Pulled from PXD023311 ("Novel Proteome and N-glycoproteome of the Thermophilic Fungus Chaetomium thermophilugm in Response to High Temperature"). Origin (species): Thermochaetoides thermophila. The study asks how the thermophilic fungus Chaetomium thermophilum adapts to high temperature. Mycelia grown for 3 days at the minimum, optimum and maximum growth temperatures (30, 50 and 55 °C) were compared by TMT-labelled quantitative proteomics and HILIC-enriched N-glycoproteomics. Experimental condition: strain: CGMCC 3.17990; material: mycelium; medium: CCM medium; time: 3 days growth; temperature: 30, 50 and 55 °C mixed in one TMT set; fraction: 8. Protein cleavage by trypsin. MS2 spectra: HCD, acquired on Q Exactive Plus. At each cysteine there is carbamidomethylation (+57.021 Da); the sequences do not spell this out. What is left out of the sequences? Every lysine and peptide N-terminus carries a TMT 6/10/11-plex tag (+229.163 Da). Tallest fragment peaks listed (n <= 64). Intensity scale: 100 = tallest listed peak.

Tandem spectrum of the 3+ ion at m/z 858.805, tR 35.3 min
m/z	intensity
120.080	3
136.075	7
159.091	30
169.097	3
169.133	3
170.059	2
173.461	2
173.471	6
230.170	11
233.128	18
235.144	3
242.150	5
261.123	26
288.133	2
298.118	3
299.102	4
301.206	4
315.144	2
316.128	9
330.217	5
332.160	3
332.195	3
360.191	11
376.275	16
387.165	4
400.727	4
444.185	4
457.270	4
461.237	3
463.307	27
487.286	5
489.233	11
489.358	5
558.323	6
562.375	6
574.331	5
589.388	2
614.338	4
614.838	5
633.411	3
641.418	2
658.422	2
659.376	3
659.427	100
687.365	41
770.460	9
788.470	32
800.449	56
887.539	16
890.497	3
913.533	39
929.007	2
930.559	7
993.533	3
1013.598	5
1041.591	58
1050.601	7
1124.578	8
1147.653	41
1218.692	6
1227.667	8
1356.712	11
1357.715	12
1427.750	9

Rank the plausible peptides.
- AWAEILQWEAPYVEPVSK: 0.99

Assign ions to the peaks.
y1 376.275, y2 463.307, y3 562.375, y4 659.427, y4++ 330.217, y5 788.470, y6 887.539, y7 1050.601, y8 1147.653, y8++ 574.331, y9 1218.692, b1 301.206, b2 487.286, b3 558.323, b4 687.365, b5 800.449, b6 913.533, b7 1041.591, b8 1227.667, b9 1356.712, b10 1427.750, y4-H2O 641.418, y5-H2O 770.460, a7 1013.598, int. AP 169.097, int. PY-CO 233.128, int. LQ 242.150, int. PY 261.123, int. WE-CO 288.133, int. WE-H2O 298.118, int. QW 315.144, int. WE 316.128, int. APY 332.160, int. PYV 360.191, int. WAE 387.165, int. QWE 444.185, int. PYVE 489.233, imm(Y) 136.075, imm(W) 159.091, whole tag 230.170, b9 isotope 1357.715

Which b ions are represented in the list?
b1, b2, b3, b4, b5, b6, b7, b8, b9 and b10.